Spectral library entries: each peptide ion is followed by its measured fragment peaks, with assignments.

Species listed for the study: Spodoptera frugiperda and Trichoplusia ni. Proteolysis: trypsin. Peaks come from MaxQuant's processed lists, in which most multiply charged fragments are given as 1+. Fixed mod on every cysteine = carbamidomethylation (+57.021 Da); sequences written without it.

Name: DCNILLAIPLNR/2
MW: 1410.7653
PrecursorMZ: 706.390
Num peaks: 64
110.072 9
120.081 25
129.103 7
130.087 5
133.043 4 immonium C(cam)
133.061 20
136.076 21
147.113 7
158.092 3 y(1)-NH3
159.076 3
169.133 4
173.128 3
175.119 32 y(1)
183.055 6
183.113 4
183.149 6 internal IP-CO
184.072 3
185.056 5
185.128 3 internal LA
197.128 6
199.180 6 internal IL-CO
200.139 13 internal NI-CO
201.123 7
211.144 7 internal IP
213.159 3
215.139 4
227.176 7 internal IL
228.135 8 internal NI
229.118 2
243.134 3
248.069 5 a(2)
259.038 6
272.135 9 y(2)-NH3
275.081 8 internal CN
276.065 77 b(2)
280.130 3
283.144 6
289.162 4 y(2)
298.212 5 internal LLA
299.098 10
325.187 6 internal PLN
341.214 7
362.113 3 a(3)
388.164 9 internal CNI
390.107 51 b(3)
439.267 4
456.230 4
458.171 10
465.246 4
475.196 17 a(4)
481.291 3 y(4)-H2O
482.273 33 y(4)-NH3
499.299 87 y(4)
503.191 31 b(4)
571.254 9
595.358 3 y(5)-NH3
599.247 5 b(5)-NH3
612.382 31 y(5)
616.275 6 b(5)
683.420 74 y(6)
796.503 82 y(7)
909.587 100 y(8)
1022.672 12 y(9)
1136.717 12 y(10)
Confidence: 0.99

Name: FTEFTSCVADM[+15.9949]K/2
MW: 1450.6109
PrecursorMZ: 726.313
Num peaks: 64
110.072 20
120.081 100 immonium F
127.087 6
129.102 37 y(1)-H2O
130.086 11 y(1)-NH3
133.043 7 immonium C(cam)
136.076 15
141.102 8
147.113 18 y(1)
153.102 10
169.097 9
175.119 20
176.107 50
181.096 10
186.092 6
186.124 49
199.180 10
203.103 9
213.087 10
214.119 44
221.128 51 a(2)
226.118 7
227.175 10
228.134 8
230.150 15 y(2)-CH4SO
231.114 78 b(2)-H2O
245.096 12
246.128 12
249.124 37 b(2)
259.106 8
274.121 6
294.148 39 y(2)
327.203 51
332.162 8
345.179 9 y(3)-CH4SO
360.156 35 b(3)-H2O
378.167 12 b(3)
409.175 11 y(3)
416.215 15 y(4)-CH4SO
440.288 10
446.181 9
448.255 17
480.211 22 y(4)
515.283 9 y(5)-CH4SO
579.287 8 y(5)
583.329 6
605.290 13
611.320 16
654.366 9
675.312 6 y(6)-CH4SO
682.360 16
739.312 8 y(6)
742.350 7
762.346 16 y(7)-CH4SO
826.341 14 y(7)
863.391 27 y(8)-CH4SO
927.391 16 y(8)
1010.462 21 y(9)-CH4SO
1074.454 11 y(9)
1139.507 8 y(10)-CH4SO
1184.510 6
1312.574 7
1491.659 9
1556.639 10
Confidence: 0.99

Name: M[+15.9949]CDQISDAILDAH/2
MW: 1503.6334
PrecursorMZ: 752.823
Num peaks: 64
110.072 43 immonium H
120.081 16
129.103 17
130.087 11
133.044 7 immonium C(cam)
133.061 13
136.076 30
147.113 16
156.077 100 y(1)
165.069 60
173.129 5 internal IS-CO
175.119 13
183.056 6
187.072 7 internal DA
200.140 5
201.124 13 internal IS
204.098 5
209.104 11 y(2)-H2O
215.139 5
227.114 59 y(2)
243.109 5
244.075 8 b(2)-CH4SO
244.094 8 internal DQ
263.140 14
274.103 15 internal SDA
280.078 6 a(2)
291.046 6
300.155 6 internal DAI
305.182 6
308.073 38 b(2)
314.045 9
314.082 6
331.072 6
332.086 6
342.140 38 y(3)
359.102 16 b(3)-CH4SO
359.194 5
376.130 6
387.188 17 internal ISDA
404.124 10 internal CDQ
405.087 5 b(3)-H2O
423.100 30 b(3)
437.215 5 y(4)-H2O
440.127 22
455.226 40 y(4)
487.159 7 b(4)-CH4SO
498.220 7
500.276 6
551.159 26 b(4)
568.310 10 y(5)
573.252 5
598.339 5
600.247 5 b(5)-CH4SO
630.271 5
639.348 13 y(6)
686.341 5
721.906 15
823.394 13 y(8)-H2O
841.406 33 y(8)
928.454 8
954.492 10 y(9)
1065.521 6 y(10)-NH3
1123.384 5
1197.583 5 y(11)
Confidence: 0.99

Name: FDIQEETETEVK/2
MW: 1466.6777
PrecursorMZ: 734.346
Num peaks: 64
120.081 100 immonium F
129.103 27 y(1)-H2O
130.087 19 y(1)-NH3
131.118 14
136.076 51
147.113 40 y(1)
169.097 11
175.119 18
183.113 11
186.087 16
197.129 9
201.124 21
213.087 14 internal ET-H2O
217.097 23
228.135 28
231.097 18 internal ET
235.108 69 a(2)
240.098 12
241.082 10
242.150 24 internal IQ
246.182 31 y(2)
257.125 20
263.103 94 b(2)
282.180 14
283.104 19
285.156 13
301.114 32
311.135 12
311.174 17
328.198 12
342.130 11
343.234 49
353.218 20
356.193 12
357.213 11 y(3)-H2O
368.156 25
375.226 8 y(3)
376.187 10 b(3)
400.183 15
443.178 10
453.162 9
471.173 10
476.272 31 y(4)
505.278 12
523.288 19
553.321 18
554.208 9
572.220 9
605.314 11 y(5)
622.356 20
683.250 10
701.417 9
706.362 26 y(6)
739.385 12
835.403 25 y(7)
946.431 12 y(8)-H2O
964.445 45 y(8)
969.527 50
982.594 57
1057.476 9
1074.494 24 y(9)-H2O
1075.480 29 y(9)-NH3
1092.505 19 y(9)
1110.654 15
Confidence: 0.99

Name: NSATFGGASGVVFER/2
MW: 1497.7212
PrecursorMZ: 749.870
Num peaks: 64
110.072 85
120.081 100 immonium F
129.066 15
129.103 64
130.087 33
133.043 13
136.076 75
143.118 14
147.113 46
155.118 17
166.086 25
173.092 13
174.054 16
174.068 15
175.087 17
175.119 79 y(1)
183.113 18
186.124 37
187.144 14
197.129 17
199.071 14
200.103 13
200.140 20
201.124 24
202.082 43 b(2)
204.135 16
213.087 18
214.119 32
215.139 29
216.098 18 internal GAS
217.081 18
219.116 20
226.118 13
228.134 14
229.117 18
233.165 16
244.093 18
247.110 16
248.070 19
258.144 19
261.158 21
270.110 16
270.145 28
273.119 24 b(3)
299.208 18
301.187 37
311.172 20
338.183 17
376.153 14
410.240 24
455.201 18
626.244 16
731.349 14
780.370 21
793.426 18 y(7)
802.383 13
817.384 20
861.395 45
891.468 47
921.479 18 y(9)
960.466 23
978.503 68 y(10)
1125.573 42 y(11)
1226.617 29 y(12)
Confidence: 0.99